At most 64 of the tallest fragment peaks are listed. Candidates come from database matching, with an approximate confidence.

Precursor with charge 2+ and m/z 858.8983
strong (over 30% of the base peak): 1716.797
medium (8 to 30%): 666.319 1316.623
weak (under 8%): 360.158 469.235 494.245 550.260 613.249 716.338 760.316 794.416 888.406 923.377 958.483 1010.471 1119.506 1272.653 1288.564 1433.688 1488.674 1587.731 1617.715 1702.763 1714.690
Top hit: VEGDPDFYKPGSSYR
Estimated probability: 99%
Calculated mass: 1715.7791 Da
Precursor error: +1.7 ppm
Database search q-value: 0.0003
Precursor neutral mass: 1715.782 Da
Residues the ladder does not order: P5-D6, P10-R15
Labelled peaks: int PDF 360.158, b6 613.249, y6 666.319, y12++ 716.338, b7 760.316, y7 794.416, b8 923.377, y11 1316.623, y13 1488.674, y14 1617.715

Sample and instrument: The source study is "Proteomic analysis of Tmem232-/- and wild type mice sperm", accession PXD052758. The biological material was derived from Mus musculus. Conditions of this sample: material: sperm from caudal epididymis; time: 8 weeks old; multiplexed genotypes: Tmem232 knockout and wild type. The digestion used trypsin. Tandem mass spectra were obtained on timsTOF Pro. Fragments with a clear isotope pattern were recalculated as singly charged ions.